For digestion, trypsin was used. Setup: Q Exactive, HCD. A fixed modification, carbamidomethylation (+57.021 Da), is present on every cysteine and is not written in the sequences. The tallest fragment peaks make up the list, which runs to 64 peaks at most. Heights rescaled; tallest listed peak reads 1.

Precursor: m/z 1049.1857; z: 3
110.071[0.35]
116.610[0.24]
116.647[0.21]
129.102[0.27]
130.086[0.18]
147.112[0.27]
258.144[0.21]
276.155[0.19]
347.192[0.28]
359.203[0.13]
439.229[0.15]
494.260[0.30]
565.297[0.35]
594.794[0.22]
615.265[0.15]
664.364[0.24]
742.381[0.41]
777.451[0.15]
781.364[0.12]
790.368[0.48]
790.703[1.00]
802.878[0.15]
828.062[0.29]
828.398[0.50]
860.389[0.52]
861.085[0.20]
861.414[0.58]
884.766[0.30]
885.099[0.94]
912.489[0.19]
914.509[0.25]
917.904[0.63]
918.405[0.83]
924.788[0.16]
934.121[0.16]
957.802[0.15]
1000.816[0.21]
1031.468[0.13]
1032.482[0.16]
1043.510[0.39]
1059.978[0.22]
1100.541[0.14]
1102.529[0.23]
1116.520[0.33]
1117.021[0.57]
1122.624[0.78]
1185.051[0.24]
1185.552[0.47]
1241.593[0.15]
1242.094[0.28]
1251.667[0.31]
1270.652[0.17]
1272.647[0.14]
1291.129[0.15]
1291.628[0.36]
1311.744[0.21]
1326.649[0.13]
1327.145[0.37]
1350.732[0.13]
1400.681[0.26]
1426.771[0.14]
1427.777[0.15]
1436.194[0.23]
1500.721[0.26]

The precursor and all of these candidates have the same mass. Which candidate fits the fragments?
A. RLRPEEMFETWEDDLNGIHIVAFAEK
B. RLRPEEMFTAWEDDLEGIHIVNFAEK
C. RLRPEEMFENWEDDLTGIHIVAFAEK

Candidate A, RLRPEEMFETWEDDLNGIHIVAFAEK. b and y ions matched: 21 for A, 6 for B and 17 for C.

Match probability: 0.99
Annotated peaks:
* 918.405 = b14^2 isotope
* 917.904 = b14^2
* 1117.021 = b18^2 isotope
* 860.389 = b13^2
* 1185.552 = b19^2 isotope
* 1043.510 = p-17^3
* 1327.145 = b22^2 isotope
* 1291.628 = b21^2 isotope
* 110.071 = Imm-H
* 565.297 = y5
* 1116.520 = b18^2
* 494.260 = y4
* 1242.094 = b20^2 isotope
* 347.192 = y3
* 129.102 = y1-18
* 147.112 = y1
* 914.509 = y8
* 1185.051 = b19^2
* 664.364 = y6
* 594.794 = b9^2
* 1059.978 = b17^2
* 1311.744 = y12
* 258.144 = y2-18
* 276.155 = y2
* 130.086 = y1-17
* 1241.593 = b20^2
* 802.878 = b12^2
* 1291.129 = b21^2
* 1427.777 = y13 isotope
* 777.451 = y7
* 1426.771 = y13
* 1031.468 = b16^2
* 1326.649 = b22^2